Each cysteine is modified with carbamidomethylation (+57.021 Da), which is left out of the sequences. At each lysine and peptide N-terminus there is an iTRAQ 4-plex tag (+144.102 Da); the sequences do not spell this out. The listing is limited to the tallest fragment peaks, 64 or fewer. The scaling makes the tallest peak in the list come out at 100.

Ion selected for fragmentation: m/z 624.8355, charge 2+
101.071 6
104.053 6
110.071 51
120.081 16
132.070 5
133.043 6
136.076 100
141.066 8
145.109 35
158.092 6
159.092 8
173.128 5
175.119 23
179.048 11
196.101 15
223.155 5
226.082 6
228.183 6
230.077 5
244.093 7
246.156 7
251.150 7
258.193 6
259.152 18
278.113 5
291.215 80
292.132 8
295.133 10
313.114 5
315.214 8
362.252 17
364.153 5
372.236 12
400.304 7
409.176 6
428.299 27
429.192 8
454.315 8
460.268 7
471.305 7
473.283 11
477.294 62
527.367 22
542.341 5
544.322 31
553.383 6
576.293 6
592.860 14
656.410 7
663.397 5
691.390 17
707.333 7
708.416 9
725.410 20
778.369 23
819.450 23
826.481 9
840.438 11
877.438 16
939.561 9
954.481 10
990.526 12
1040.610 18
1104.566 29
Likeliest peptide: NLVAMGCLAR (prob. 0.99)
Share of listed intensity explained: 19%
Bonds covered: 7 of 9
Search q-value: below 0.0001
Source protein: Immunoglobulin heavy constant mu (Ighm, P01872)
Location: 21-30
Protein's organism: Mus musculus
Residues whose order the peaks leave open: G6-L8
Fragment assignments:
101.071 6 ?
104.053 6 imm. M
110.071 51 ?
120.081 16 ?
132.070 5 ?
133.043 6 imm. C(cam)
136.076 100 ?
141.066 8 ?
145.109 35 whole tag
158.092 6 y1-NH3
159.092 8 ?
173.128 5 ?
175.119 23 y1
179.048 11 ?
196.101 15 ?
223.155 5 ?
226.082 6 ?
228.183 6 ?
230.077 5 ?
244.093 7 ?
246.156 7 y2
251.150 7 ?
258.193 6 ?
259.152 18 b1
278.113 5 ?
291.215 80 ?
292.132 8 ?
295.133 10 ?
313.114 5 ?
315.214 8 ?
362.252 17 ?
364.153 5 ?
372.236 12 b2
400.304 7 ?
409.176 6 ?
428.299 27 ?
429.192 8 ?
454.315 8 ?
460.268 7 ?
471.305 7 b3
473.283 11 ?
477.294 62 ?
527.367 22 ?
542.341 5 b4
544.322 31 ?
553.383 6 ?
576.293 6 y5
592.860 14 ?
656.410 7 ?
663.397 5 ?
691.390 17 ?
707.333 7 y6
708.416 9 ?
725.410 20 ?
778.369 23 y7
819.450 23 ?
826.481 9 ?
840.438 11 ?
877.438 16 y8
939.561 9 ?
954.481 10 ?
990.526 12 y9
1040.610 18 ?
1104.566 29 ?

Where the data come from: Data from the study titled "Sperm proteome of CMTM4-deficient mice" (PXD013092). Derived from Mus musculus. Experimental condition: material: sperm; itraq mix: Cmtm4 knockout and wild type. enzyme=trypsin. The instrument in this experiment was Q Exactive.